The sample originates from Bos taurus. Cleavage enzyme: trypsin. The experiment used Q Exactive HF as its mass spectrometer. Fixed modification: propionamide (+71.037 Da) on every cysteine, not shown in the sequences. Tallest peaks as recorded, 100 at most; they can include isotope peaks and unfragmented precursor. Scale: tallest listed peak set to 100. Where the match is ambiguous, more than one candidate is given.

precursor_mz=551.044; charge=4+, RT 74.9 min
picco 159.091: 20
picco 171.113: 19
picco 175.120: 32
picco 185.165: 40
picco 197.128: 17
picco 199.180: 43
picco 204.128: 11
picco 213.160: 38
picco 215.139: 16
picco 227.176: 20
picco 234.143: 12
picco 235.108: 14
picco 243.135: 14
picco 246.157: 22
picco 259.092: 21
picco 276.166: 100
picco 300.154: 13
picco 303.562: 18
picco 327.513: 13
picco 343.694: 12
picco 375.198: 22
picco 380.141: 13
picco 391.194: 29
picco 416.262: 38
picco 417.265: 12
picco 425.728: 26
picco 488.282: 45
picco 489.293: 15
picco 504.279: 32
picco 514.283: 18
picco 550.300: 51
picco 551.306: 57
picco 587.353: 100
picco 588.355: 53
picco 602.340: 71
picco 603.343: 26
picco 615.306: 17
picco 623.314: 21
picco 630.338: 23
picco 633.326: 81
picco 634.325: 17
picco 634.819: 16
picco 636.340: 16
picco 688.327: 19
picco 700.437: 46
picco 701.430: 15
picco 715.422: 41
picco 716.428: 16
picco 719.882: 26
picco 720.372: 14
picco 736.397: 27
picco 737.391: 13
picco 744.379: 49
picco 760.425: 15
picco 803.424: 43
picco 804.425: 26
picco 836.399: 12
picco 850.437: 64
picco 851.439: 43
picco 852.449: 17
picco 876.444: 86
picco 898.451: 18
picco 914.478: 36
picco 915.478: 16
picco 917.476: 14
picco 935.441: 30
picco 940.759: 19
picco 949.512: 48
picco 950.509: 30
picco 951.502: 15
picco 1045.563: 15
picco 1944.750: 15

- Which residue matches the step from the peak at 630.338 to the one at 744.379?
  Here the gap is 114.041, a match for asparagine (N) with its residue mass of 114.043.

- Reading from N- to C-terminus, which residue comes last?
  Arginine, written R.

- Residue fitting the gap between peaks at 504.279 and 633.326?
  A gap of 129.047 fits glutamate (E), residue mass 129.043.

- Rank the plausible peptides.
  RPFTQNLGLEELGIELDTR, 99%

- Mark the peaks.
  175.120 = y1; 276.166 = y2; 391.194 = y3; 504.279 = y4; 633.326 = y5; 803.424 = y7; 1045.563 = y9; 850.437 = y15^2+; 630.338 = b5; 744.379 = b6; 914.478 = b8; 514.283 = b9^2+; 615.306 = y5-18; 719.882 = b13-17^2+; 602.340 = a5; 300.154 = int(GLE); 603.343 = a5 isotope; 634.325 = y5 isotope; 804.425 = y7 isotope; 915.478 = b8 isotope
Probable co-eluting peptide: LLHDSGLNVIVLEAR, 3+, precursor 550.32. Ions: 227.176 = b2; 246.157 = y2; 375.198 = y3; 488.282 = y4; 587.353 = y5; 623.314 = b6; 700.437 = y6; 736.397 = b7; 949.512 = b9